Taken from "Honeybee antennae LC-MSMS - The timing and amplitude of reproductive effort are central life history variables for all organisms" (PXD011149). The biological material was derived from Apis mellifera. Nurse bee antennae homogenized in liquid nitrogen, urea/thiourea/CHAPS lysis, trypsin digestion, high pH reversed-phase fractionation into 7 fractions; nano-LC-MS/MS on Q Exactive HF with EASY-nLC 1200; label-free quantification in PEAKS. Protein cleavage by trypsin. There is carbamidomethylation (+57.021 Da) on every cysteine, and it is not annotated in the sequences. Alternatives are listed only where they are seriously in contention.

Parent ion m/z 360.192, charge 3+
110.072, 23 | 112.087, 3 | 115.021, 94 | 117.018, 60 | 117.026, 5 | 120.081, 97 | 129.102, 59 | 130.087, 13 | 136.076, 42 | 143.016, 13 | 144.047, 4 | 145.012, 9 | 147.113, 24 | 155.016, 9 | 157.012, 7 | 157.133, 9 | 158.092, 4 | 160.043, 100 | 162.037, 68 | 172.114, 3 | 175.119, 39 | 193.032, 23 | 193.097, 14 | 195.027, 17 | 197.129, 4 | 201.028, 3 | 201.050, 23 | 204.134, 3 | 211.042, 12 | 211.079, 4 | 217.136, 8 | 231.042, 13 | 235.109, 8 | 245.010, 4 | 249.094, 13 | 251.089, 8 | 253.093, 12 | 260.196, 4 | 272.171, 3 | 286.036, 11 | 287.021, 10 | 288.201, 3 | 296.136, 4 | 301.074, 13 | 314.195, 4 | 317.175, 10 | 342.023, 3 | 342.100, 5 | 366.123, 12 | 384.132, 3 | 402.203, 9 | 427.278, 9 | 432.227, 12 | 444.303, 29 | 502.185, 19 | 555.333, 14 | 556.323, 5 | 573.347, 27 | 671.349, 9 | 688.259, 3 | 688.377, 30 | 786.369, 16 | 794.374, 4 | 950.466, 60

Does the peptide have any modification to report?
No, none.

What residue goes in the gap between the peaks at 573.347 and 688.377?
The spacing comes out at 115.030. That corresponds to aspartate (D), residue mass 115.027.

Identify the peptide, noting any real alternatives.
KFDDELRR
Probability: 99%

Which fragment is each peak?
immonium R-NH3: 112.087
immonium F: 120.081
y1-NH3: 158.092
y1: 175.119
y2-NH3: 314.195
y6(2+): 402.203
y3-NH3: 427.278
y3: 444.303
y4-H2O: 555.333
y4-NH3: 556.323
y4: 573.347
y5-NH3: 671.349
y5: 688.377
y6-NH3: 786.369
y7: 950.466

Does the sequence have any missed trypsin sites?
2 found, after K1 and R7.

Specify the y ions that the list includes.
y1, y3, y4, y5, y6 and y7.

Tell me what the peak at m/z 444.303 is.
At m/z 444.303: y3, corresponding to the last 3 residues (LRR), charge 1+.

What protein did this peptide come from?
MICOS complex subunit MIC60 (408548, A0A7M7LQI1), residues 465 to 472.